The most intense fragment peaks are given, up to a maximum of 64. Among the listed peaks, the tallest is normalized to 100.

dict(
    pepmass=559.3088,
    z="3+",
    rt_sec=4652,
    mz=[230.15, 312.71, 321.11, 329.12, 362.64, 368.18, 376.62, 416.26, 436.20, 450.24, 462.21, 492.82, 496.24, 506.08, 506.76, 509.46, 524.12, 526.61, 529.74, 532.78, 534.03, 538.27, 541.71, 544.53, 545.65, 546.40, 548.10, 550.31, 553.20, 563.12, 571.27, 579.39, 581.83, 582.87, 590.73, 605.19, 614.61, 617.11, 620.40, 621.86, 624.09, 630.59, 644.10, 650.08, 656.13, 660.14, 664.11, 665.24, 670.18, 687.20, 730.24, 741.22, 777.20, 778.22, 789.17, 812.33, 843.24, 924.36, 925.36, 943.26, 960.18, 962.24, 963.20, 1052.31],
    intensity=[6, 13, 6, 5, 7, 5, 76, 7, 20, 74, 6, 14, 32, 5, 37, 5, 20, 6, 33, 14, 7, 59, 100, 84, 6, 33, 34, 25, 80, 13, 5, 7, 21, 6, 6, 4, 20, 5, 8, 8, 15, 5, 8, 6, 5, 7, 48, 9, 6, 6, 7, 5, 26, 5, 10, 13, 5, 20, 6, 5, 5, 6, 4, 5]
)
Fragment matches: 416.26 is y_3 +LQR, 563.12 is y_4 +F, 664.11 is y_5 +T, 777.20 is y_6 +I, 924.36 is y_7 +F, 1052.31 is y_8 +Q, 526.61 is y_8++, 590.73 is y_9++ +Q, 496.24 is b_2 +[TMT6plex]-EH, 624.09 is b_3 +Q, 312.71 is b_3++, 376.62 is b_4++ +Q, 450.24 is b_5++ +F, 506.76 is b_6++ +I, 630.59 is b_8++ +TF, 687.20 is b_9++ +L, 581.83 is y_9-H2O++, 548.10 is b_7-H2O++, 621.86 is b_8-H2O++, 553.20 is precursor-H2O+++, 665.24 is y_5 isotope, 778.22 is y_6 isotope, 925.36 is y_7 isotope
Best candidate: [TMT6plex]-EHQQFITFLQR
Reliability: 0.99
Share of listed intensity explained: 48%; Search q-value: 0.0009; Organism: Mus musculus; Measured neutral mass: 1674.905 Da; Order taken from the database: E1-H2, Q10-R11

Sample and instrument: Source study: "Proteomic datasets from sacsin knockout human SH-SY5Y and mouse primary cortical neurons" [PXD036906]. The sample was obtained from Mus musculus. Protease used: trypsin. The experiment used CID for fragmentation. MS2 resolution: low (0.5 m/z tolerance).